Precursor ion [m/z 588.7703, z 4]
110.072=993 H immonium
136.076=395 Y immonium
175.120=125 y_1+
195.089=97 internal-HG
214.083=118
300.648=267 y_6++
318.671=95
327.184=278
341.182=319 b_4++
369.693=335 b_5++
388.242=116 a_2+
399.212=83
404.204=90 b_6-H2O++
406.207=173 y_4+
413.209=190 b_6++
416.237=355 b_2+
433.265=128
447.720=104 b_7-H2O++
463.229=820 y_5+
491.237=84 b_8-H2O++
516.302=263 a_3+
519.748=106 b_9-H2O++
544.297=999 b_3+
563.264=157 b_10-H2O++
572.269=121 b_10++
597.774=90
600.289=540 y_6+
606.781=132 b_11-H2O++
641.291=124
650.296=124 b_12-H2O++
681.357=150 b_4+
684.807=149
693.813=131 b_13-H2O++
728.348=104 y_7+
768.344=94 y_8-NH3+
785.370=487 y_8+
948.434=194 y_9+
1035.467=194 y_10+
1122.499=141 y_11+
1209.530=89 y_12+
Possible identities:
1. [TMT6plex]-GEQHGSSSGSSSSYGQHGSGSR 99%
Elemental formula: C89[13C]4H143N32[15N]O39; Precursor mass error: +8.3 ppm; From protein: Hornerin (HRNR, Q86YZ3); Protein positions: 1910-1931; Neutral mass: 2351.052 Da

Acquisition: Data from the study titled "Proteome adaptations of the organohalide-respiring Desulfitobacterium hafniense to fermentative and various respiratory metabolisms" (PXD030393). This sample is of Desulfitobacterium hafniense DCB-2 origin. Sample details: strain: DCB-2; material: cells; extract: OFF-Gel peptide fraction; fraction: 10. Protein cleavage by trypsin. MS2 spectra: HCD, acquired on Orbitrap Fusion Lumos.